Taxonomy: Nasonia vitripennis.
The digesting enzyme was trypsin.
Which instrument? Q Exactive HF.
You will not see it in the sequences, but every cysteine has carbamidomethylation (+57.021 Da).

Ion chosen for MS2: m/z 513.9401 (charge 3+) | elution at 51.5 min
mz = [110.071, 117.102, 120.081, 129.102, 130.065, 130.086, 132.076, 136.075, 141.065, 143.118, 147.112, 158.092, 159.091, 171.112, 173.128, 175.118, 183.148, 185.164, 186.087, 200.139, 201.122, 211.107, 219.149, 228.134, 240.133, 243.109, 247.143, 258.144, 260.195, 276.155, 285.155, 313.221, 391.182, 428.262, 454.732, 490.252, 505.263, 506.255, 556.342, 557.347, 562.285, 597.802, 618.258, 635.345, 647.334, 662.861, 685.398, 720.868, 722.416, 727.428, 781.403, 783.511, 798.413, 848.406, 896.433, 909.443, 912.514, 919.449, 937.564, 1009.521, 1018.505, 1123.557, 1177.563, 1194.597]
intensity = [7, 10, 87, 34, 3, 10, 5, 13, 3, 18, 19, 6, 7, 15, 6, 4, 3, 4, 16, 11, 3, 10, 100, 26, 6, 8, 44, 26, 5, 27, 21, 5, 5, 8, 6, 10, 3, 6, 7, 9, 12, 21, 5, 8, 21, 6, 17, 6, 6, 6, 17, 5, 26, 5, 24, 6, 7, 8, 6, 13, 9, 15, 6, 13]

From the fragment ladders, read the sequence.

In neutral form, the 3+ precursor at m/z 513.9401 has a mass of 1538.798 Da.

y ions read from the C-terminal end; the starting point is water plus a proton (19.018):
y1 147.112: +128.094 = K
y2 276.155: +129.043 = E
y3 391.182: +115.027 = D
y4 490.252: +99.070 = V
y6 781.403: +291.151 = possibly K + Y (order not shown)
y7 896.433: +115.030 = D
y8 1009.521: +113.088 = L/I
y9 1123.557: +114.036 = N
y10 1194.597: +71.040 = A
Interval from the last y ion to the full peptide (MH+): 345.21 = a gap that this step does not resolve

Together the steps give [gap 345.21]ANLD[gap 291.151]VDEK, with each open stretch written as its mass. Each L may be isoleucine.

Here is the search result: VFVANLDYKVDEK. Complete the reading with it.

- VFV: calculated 345.205, observed 345.21
- YK: calculated 291.158, observed 291.151
Peptide mass: 1538.798 Da (calculated).

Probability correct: 0.99
Peaks accounted for:
imm F	120.081
y1-H2O	129.102
y1-NH3	130.086
imm Y	136.075
int. VA-CO	143.118
y1	147.112
int. AN-CO	158.092
int. VA	171.112
int. AN	186.087
int. NL-CO	200.139
a2	219.149
int. NL	228.134
b2	247.143
y2-H2O	258.144
y2	276.155
int. VAN	285.155
y3	391.182
y4	490.252
y8^2	505.263
y9^2	562.285
y10^2	597.802
y11^2	647.334
y12^2	720.868
y6	781.403
y7	896.433
y8	1009.521
y9	1123.557
y10-NH3	1177.563
y10	1194.597